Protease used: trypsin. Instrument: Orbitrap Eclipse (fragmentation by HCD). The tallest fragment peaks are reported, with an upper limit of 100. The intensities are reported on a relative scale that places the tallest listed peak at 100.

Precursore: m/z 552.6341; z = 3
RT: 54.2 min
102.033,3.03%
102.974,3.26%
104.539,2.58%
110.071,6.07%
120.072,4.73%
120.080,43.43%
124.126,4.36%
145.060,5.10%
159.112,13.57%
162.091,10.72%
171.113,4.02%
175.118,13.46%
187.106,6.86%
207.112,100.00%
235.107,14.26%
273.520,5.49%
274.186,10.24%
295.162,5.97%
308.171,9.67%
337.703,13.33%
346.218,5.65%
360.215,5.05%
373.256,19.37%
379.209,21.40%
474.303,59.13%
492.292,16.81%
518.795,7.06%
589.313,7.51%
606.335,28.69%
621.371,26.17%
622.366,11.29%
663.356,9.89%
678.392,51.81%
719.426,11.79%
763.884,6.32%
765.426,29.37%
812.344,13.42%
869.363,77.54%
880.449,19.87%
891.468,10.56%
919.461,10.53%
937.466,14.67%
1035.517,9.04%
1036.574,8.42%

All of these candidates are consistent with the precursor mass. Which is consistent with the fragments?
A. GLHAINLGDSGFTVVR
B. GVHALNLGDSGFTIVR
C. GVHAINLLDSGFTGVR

(A)

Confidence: firm
Ion assignments: immonium H at 110.071, immonium F at 120.080, internal-SG at 145.060, b(2)+ at 171.113, y(1)+ at 175.118, y(2)+ at 274.186, b(6)-NH3++ at 295.162, b(3)+ at 308.171, b(7)++ at 360.215, y(3)+ at 373.256, b(4)+ at 379.209, y(4)+ at 474.303, b(5)+ at 492.292, b(6)-NH3+ at 589.313, b(6)+ at 606.335, y(5)+ at 621.371, y(6)+ at 678.392, b(7)+ at 719.426, y(7)+ at 765.426, y(8)+ at 880.449, b(9)+ at 891.468, y(9)-H2O+ at 919.461, y(9)+ at 937.466, b(11)+ at 1035.517